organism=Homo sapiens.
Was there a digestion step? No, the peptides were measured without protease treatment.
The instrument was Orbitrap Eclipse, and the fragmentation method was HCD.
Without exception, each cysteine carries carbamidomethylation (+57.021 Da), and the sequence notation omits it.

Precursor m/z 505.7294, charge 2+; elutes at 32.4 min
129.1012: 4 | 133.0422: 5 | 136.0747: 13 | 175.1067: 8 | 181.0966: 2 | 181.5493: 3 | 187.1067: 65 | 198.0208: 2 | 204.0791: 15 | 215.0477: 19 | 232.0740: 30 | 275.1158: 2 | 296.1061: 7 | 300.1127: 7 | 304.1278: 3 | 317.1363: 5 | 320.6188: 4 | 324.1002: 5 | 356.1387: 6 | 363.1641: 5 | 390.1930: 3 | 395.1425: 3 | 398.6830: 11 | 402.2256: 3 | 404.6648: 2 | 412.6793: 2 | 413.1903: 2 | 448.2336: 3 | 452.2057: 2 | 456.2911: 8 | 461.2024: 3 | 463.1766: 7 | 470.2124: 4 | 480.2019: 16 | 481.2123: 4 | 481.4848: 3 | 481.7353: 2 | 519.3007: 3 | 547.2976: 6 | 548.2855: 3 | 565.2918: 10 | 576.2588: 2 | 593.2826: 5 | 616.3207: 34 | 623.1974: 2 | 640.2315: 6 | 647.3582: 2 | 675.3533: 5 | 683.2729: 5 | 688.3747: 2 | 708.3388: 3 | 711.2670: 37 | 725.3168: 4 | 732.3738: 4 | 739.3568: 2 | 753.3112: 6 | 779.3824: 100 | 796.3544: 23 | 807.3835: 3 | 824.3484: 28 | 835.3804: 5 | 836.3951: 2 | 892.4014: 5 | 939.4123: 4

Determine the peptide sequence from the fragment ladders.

Precursor at m/z 505.7294 and 2+, hence neutral mass 1009.444 Da.

y series, read from the C-terminus, starting from water plus a proton (19.018):
y2 187.1067: +168.0889 = maybe A + P; order not shown
y4 456.2911: +269.1844 = maybe L/I + R; order not shown
y5 616.3207: +160.0296 = C(+57.02)
y6 779.3824: +163.0617 = Y
y7 939.4123: +160.0299 = C(+57.02)
Gap between the last y ion and the whole peptide (MH+): 71.04 = A

Take a proton (1.007) as the start and read the b series from the N-terminus:
b2 232.0740: +231.0667 = maybe A + C(+57.02); order not shown
b(n) 711.2670: +479.1930 = a stretch that the mass alone does not identify
b(n) 824.3484: +113.0814 = L/I
From the final b ion to the full peptide (MH+, water subtracted): 168.09 = maybe A + P; order not shown

b 711.2670 plus y 456.2911 differs from the neutral mass plus two protons by 156.10 = R

Partial sequence: ACYCRL(168.0889 Da). Each L may be isoleucine.

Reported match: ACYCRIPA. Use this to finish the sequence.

168.0889: PA, 168.090 by calculation
Peptide mass: 1009.447 Da (calculated).

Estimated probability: 99%
Assignments: 187.1067 is y(2) +PA, 456.2911 is y(4) +RI, 616.3207 is y(5) +C, 779.3824 is y(6) +Y, 390.1930 is y(6)^2+, 939.4123 is y(7) +C, 470.2124 is y(7)^2+, 232.0740 is b(2) +AC, 711.2670 is b(5) +YCR, 356.1387 is b(5)^2+, 824.3484 is b(6) +I, 412.6793 is b(6)^2+, 461.2024 is b(7)^2+ +P, 204.0791 is a(2), 683.2729 is a(5), 796.3544 is a(6), 296.1061 is CY-CO internal, 317.1363 is CR internal, 324.1002 is CY internal, 480.2019 is YCR internal, 593.2826 is YCRI internal, 640.2315 is CYCR internal, 133.0422 is Imm-C(cam), 136.0747 is Imm-Y